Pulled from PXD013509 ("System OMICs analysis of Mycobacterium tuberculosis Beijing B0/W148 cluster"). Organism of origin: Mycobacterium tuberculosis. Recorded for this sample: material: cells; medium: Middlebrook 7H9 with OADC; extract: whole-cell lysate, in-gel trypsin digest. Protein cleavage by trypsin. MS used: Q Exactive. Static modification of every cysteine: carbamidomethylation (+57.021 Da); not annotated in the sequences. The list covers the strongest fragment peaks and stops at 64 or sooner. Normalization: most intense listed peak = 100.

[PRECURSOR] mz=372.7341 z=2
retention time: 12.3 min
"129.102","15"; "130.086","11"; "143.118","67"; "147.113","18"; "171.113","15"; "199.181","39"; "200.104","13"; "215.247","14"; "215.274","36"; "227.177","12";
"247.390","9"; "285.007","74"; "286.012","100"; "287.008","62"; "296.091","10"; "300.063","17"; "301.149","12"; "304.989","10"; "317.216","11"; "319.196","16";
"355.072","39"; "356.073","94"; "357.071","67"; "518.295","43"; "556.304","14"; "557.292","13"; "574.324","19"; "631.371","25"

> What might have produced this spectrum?
1. ILAQTAK 90%

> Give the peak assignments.
mz,ion
147.113,y1
319.196,y3
518.295,y5
631.371,y6
227.177,b2
129.102,y1-H2O
130.086,y1-NH3
199.181,a2

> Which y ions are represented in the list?
y1, y3, y5 and y6.

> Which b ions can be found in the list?
b2.

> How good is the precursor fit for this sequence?
The theoretical value, m/z 372.7343, yields a relative error of -0.7 ppm.